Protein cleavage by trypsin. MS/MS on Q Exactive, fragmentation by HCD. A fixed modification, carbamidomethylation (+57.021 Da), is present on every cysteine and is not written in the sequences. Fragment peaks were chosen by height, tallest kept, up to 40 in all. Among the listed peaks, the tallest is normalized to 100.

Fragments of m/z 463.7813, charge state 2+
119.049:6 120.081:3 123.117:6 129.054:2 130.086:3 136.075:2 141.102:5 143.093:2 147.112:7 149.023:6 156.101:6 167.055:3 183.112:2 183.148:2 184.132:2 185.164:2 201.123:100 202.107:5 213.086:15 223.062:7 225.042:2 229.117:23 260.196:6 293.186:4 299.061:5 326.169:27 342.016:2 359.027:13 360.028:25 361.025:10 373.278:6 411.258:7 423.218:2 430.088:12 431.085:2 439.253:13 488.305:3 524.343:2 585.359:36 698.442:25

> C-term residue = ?
The residue is lysine (K).

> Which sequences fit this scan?
#1 DILPDILK: very strong, 99%

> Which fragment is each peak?
201.123 = a2, 585.359 = y5, 326.169 = internal LPD, 698.442 = y6, 229.117 = b2, 213.086 = internal PD, 439.253 = b4, 411.258 = a4, 147.112 = y1, 373.278 = y3, 260.196 = y2, 293.186 = y5^2, 130.086 = y1-NH3, 488.305 = y4

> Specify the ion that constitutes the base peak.
Identity of m/z 201.123: a2 - the first 2 residues (DI), charge 1+, minus CO.

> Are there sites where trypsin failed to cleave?
No missed sites.

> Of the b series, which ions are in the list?
b2 and b4.